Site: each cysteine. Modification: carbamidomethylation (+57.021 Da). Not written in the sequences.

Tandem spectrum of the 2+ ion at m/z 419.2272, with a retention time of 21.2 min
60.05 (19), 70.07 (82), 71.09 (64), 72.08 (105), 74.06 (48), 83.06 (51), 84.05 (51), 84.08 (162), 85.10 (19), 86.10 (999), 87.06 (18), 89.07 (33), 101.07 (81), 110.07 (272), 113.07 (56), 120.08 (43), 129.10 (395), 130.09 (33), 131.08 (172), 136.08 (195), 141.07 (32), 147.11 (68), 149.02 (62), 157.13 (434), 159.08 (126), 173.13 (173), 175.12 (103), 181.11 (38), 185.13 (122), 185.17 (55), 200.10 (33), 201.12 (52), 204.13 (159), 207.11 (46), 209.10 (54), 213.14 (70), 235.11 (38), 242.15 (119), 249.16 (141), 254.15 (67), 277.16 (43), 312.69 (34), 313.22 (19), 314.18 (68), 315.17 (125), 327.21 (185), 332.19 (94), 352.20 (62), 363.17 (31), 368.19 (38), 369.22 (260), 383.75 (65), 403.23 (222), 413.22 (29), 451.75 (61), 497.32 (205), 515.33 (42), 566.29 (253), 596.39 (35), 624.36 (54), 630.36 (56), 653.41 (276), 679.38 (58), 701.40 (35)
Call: ASLYAQGK, probability 99%
Precursor mass error: +0.8 ppm | Explained intensity: 47% | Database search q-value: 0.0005 | Source protein: 60S ribosomal protein L44 (DPMN_042381, A0A9D4CYG6) | Protein positions: 33-40 | Species: Dreissena polymorpha | Precursor neutral mass: 836.440 Da
Explained peaks: 60.05 immonium S, 84.05 immonium Q-NH3, 84.08 immonium K-NH3, 86.10 immonium L/I, 101.07 immonium Q, 129.10 y1-H2O+, 130.09 y1-NH3+, 131.08 a2+, 136.08 immonium Y, 141.07 b2-H2O+, 147.11 y1+, 159.08 b2+, 204.13 y2+, 254.15 b3-H2O+, 314.18 y3-H2O+, 315.17 y3-NH3+, 332.19 y3+, 363.17 int(YAQ), 403.23 y4+, 566.29 y5+, 679.38 y6+

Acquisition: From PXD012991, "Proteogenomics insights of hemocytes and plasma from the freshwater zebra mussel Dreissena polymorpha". The specimen is from Dreissena polymorpha. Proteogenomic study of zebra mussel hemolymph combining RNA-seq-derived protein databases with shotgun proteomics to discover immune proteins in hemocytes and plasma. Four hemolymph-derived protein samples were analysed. Proteins were digested with trypsin. Spectra were acquired on Q Exactive.